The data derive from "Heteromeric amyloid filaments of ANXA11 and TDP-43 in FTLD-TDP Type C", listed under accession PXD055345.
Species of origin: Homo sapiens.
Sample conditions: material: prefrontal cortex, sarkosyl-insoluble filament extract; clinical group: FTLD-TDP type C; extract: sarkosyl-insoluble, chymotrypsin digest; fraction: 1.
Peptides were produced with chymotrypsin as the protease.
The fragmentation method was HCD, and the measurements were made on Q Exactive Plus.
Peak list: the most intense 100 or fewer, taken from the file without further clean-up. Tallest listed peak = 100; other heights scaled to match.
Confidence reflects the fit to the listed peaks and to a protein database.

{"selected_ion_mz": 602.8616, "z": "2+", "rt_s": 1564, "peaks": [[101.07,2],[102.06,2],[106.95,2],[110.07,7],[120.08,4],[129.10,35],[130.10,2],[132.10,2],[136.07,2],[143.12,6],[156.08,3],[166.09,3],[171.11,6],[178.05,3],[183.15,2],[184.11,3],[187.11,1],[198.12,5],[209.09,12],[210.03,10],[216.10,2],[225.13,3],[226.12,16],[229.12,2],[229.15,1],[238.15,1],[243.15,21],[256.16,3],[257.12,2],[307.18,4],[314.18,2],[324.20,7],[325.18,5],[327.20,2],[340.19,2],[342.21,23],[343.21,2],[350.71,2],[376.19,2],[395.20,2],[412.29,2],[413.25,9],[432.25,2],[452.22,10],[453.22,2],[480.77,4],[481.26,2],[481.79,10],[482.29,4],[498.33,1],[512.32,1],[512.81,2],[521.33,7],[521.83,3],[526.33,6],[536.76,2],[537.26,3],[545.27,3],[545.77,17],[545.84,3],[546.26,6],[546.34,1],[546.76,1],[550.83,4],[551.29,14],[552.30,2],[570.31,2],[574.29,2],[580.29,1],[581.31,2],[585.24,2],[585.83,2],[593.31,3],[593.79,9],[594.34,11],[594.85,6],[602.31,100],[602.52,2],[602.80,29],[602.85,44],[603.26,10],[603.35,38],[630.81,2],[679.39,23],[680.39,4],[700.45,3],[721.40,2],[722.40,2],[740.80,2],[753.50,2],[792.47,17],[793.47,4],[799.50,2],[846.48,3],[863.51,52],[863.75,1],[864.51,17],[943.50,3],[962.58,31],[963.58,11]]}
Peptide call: NKVAIKVGGRY (99%)
Molecular formula: C54H93N17O14; Monoisotopic mass: 1203.7088 Da; Bond coverage: 8 of 10; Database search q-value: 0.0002; Protein: Fascin (FSCN1, Q16658); Position in protein: 459-469; Organism: Homo sapiens; Observed mass: 1203.709 Da
Marked peaks: 395.20 (y3); 452.22 (y4); 551.29 (y5); 679.39 (y6); 340.19 (y6++); 792.47 (y7); 863.51 (y8); 432.25 (y8++); 962.58 (y9); 481.79 (y9++); 545.84 (y10++); 243.15 (b2); 342.21 (b3); 413.25 (b4); 526.33 (b5); 753.50 (b7); 846.48 (y8-NH3); 225.13 (b2-H2O); 226.12 (b2-NH3); 324.20 (b3-H2O); 325.18 (b3-NH3); 143.12 (int VA-CO); 171.11 (int VA); 136.07 (Imm-Y); 453.22 (y4 isotope); 482.29 (y9++ isotope); 546.34 (y10++ isotope); 552.30 (y5 isotope); 680.39 (y6 isotope); 793.47 (y7 isotope); 864.51 (y8 isotope); 963.58 (y9 isotope)